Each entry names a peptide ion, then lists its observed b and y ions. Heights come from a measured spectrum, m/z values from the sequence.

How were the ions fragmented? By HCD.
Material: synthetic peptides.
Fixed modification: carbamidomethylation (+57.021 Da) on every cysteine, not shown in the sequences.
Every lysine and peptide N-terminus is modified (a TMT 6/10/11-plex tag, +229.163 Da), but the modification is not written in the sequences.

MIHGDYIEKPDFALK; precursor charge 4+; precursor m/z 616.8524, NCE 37
306.180 = 20 [b3++]
334.691 = 10 [b4++]
361.211 = 16 [b1+]
376.276 = 32 [y1+]
392.205 = 100 [b5++]
473.736 = 34 [b6++]
474.295 = 39 [b2+]
489.360 = 25 [y2+]
515.955 = 14 [b9+++]
530.278 = 4 [b7++]
560.397 = 14 [y3+]
586.648 = 3 [b11+++]
594.800 = 4 [b8++]
611.354 = 10 [b3+]
638.905 = 21 [y7++]
668.375 = 2 [b4+]
703.426 = 35 [y8++]
707.465 = 21 [y4+]
759.968 = 19 [y9++]
773.429 = 9 [b9++]
783.402 = 14 [b5+]
822.492 = 5 [y5+]
841.500 = 13 [y10++]
879.468 = 4 [b11++]
899.014 = 5 [y11++]
919.545 = 31 [y6+]
927.524 = 12 [y12++]
946.465 = 5 [b6+]
988.521 = 1 [b13++]
1059.549 = 1 [b7+]
1188.592 = 1 [b8+]

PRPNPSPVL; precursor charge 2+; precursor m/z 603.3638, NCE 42
132.102 = 9 [y1+]
231.170 = 18 [y2+]
328.223 = 23 [y3+]
347.714 = 37 [b4++]
396.240 = 39 [b5++]
439.756 = 100 [b6++]
440.256 = 48 [y8++]
483.324 = 11 [b2+]
488.282 = 45 [b7++]
537.817 = 18 [b8++]
580.377 = 5 [b3+]
694.420 = 39 [b4+]
878.505 = 35 [b6+]
879.505 = 16 [y8+]

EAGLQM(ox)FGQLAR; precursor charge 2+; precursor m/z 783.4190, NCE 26
175.119 = 88 [y1+]
246.156 = 11 [y2+]
359.213 = 100 [b1+]
430.250 = 51 [b2+]
487.271 = 24 [b3+]
544.320 = 19 [y5+]
600.355 = 45 [b4+]
604.316 = 15 [y11++]
691.389 = 28 [y6+]
728.414 = 47 [b5+]
838.424 = 18 [y7+]
875.449 = 30 [b6+]
966.483 = 23 [y8+]
1022.518 = 16 [b7+]
1079.567 = 16 [y9+]
1136.588 = 23 [y10+]
1207.625 = 57 [y11+]
1320.682 = 16 [b10+]
1391.719 = 37 [b11+]

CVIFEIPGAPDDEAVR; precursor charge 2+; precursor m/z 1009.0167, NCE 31
175.119 = 18 [y1+]
345.224 = 8 [y3+]
390.201 = 25 [b1+]
474.267 = 30 [y4+]
489.269 = 24 [b2+]
589.294 = 19 [y5+]
602.353 = 39 [b3+]
749.422 = 18 [b4+]
801.374 = 13 [y7+]
878.464 = 69 [b5+]
929.432 = 3 [y9+]
991.548 = 85 [b6+]
1026.485 = 100 [y10+]
1139.569 = 20 [y11+]
1216.660 = 11 [b9+]
1268.612 = 14 [y12+]
1415.680 = 29 [y13+]
1528.764 = 17 [y14+]
1543.766 = 3 [b12+]
1627.833 = 7 [y15+]

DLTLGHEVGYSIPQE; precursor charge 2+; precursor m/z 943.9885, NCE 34
148.060 = 2 [y1+]
276.119 = 13 [y2+]
345.197 = 28 [b1+]
373.172 = 70 [y3+]
458.281 = 8 [b2+]
486.256 = 3 [y4+]
498.272 = 100 [b7++]
547.806 = 35 [b8++]
559.329 = 13 [b3+]
576.317 = 52 [b9++]
657.848 = 7 [b10++]
672.413 = 15 [b4+]
701.364 = 10 [b11++]
729.434 = 33 [b5+]
866.493 = 15 [b6+]
995.536 = 24 [b7+]
1094.604 = 10 [b8+]
1151.626 = 7 [b9+]
1314.689 = 6 [b10+]
1401.721 = 6 [b11+]
1514.805 = 2 [b12+]

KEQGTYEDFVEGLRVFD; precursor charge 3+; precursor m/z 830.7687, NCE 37
281.113 = 19 [y2+]
294.218 = 6 [b1++]
358.739 = 16 [b2++]
422.768 = 16 [b3++]
451.279 = 10 [b4++]
501.803 = 56 [b5++]
536.283 = 3 [y4+]
583.335 = 16 [b6++]
587.428 = 9 [b1+]
647.856 = 16 [b7++]
649.367 = 3 [y5+]
705.369 = 100 [b8++]
706.388 = 35 [y6+]
716.471 = 3 [b2+]
778.904 = 29 [b9++]
828.438 = 11 [b10++]
835.431 = 18 [y7+]
844.529 = 2 [b3+]
892.959 = 10 [b11++]
901.551 = 1 [b4+]
921.470 = 7 [b12++]
934.499 = 9 [y8+]
978.012 = 2 [b13++]
1002.598 = 8 [b5+]
1081.568 = 25 [y9+]
1196.595 = 11 [y10+]
1325.637 = 6 [y11+]
1409.731 = 2 [b8+]
1488.701 = 4 [y12+]
1589.748 = 1 [y13+]
1646.770 = 2 [y14+]

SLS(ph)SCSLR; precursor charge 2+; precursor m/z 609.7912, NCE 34
175.119 = 100 [y1+]
288.203 = 16 [y2+]
317.202 = 30 [b1+]
375.235 = 11 [y3+]
430.286 = 16 [b2+]
535.266 = 9 [y4+]
622.298 = 44 [y5+]

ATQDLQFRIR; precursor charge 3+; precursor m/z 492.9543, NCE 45
175.119 = 83 [y1+]
222.656 = 2 [y3++]
288.203 = 25 [y2+]
296.190 = 6 [y4++]
301.207 = 50 [b1+]
360.219 = 6 [y5++]
402.255 = 51 [b2+]
416.761 = 38 [y6++]
444.304 = 3 [y3+]
474.275 = 2 [y7++]
530.314 = 29 [b3+]
538.304 = 3 [y8++]
588.828 = 4 [y9++]
591.373 = 6 [y4+]
595.330 = 1 [b8++]
645.341 = 100 [b4+]
651.872 = 1 [b9++]
719.431 = 4 [y5+]
758.425 = 6 [b5+]
832.515 = 4 [y6+]
886.483 = 3 [b6+]
947.542 = 2 [y7+]
1033.552 = 2 [b7+]

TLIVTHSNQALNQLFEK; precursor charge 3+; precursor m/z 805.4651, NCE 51
331.218 = 49 [b1+]
376.276 = 21 [y1+]
444.302 = 99 [b2+]
447.784 = 5 [b6++]
491.300 = 6 [b7++]
505.318 = 11 [y2+]
548.322 = 5 [b8++]
557.386 = 100 [b3+]
612.351 = 1 [b9++]
652.387 = 9 [y3+]
656.454 = 53 [b4+]
757.502 = 31 [b5+]
765.471 = 2 [y4+]
894.561 = 1 [b6+]

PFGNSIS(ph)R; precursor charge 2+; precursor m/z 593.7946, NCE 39
175.119 = 89 [y1+]
474.291 = 30 [b2+]
531.313 = 46 [b3+]
645.356 = 100 [b4+]
732.388 = 75 [b5+]
845.472 = 16 [b6+]

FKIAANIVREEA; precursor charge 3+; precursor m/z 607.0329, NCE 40
367.752 = 27 [b2++]
377.239 = 12 [b1+]
424.294 = 17 [b3++]
459.812 = 24 [b4++]
495.331 = 24 [b5++]
504.241 = 5 [y4+]
552.352 = 100 [b6++]
603.310 = 9 [y5+]
608.895 = 31 [b7++]
658.429 = 12 [b8++]
716.394 = 5 [y6+]
721.930 = 9 [y11++]
734.497 = 2 [b2+]
830.437 = 12 [y7+]
901.474 = 18 [y8+]
918.618 = 2 [b4+]
972.511 = 18 [y9+]
1085.595 = 10 [y10+]
1103.698 = 3 [b6+]

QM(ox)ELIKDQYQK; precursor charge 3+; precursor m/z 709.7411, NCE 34
358.229 = 50 [b1+]
376.276 = 50 [y1+]
504.334 = 25 [y2+]
666.883 = 100 [b7++]
667.398 = 75 [y3+]
747.458 = 25 [y8++]
795.456 = 75 [y4+]
811.980 = 25 [y9++]

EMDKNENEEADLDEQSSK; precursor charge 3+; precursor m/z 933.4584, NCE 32
359.213 = 11 [b1+]
376.276 = 11 [y1+]
463.308 = 17 [y2+]
481.773 = 4 [b4++]
490.253 = 3 [b2+]
538.794 = 7 [b5++]
550.340 = 29 [y3+]
603.315 = 18 [b6++]
605.280 = 33 [b3+]
660.337 = 14 [b7++]
678.398 = 19 [y4+]
724.858 = 29 [b8++]
789.380 = 46 [b9++]
807.441 = 40 [y5+]
824.898 = 28 [b10++]
882.412 = 100 [b11++]
922.468 = 30 [y6+]
938.954 = 17 [b12++]
996.467 = 53 [b13++]
1035.552 = 25 [y7+]
1060.988 = 13 [b14++]
1097.547 = 22 [y15++]
1125.018 = 9 [b15++]
1150.579 = 8 [y8+]
1155.061 = 3 [y16++]
1168.534 = 3 [b16++]
1205.624 = 2 [b6+]
1221.616 = 12 [y9+]
1350.659 = 5 [y10+]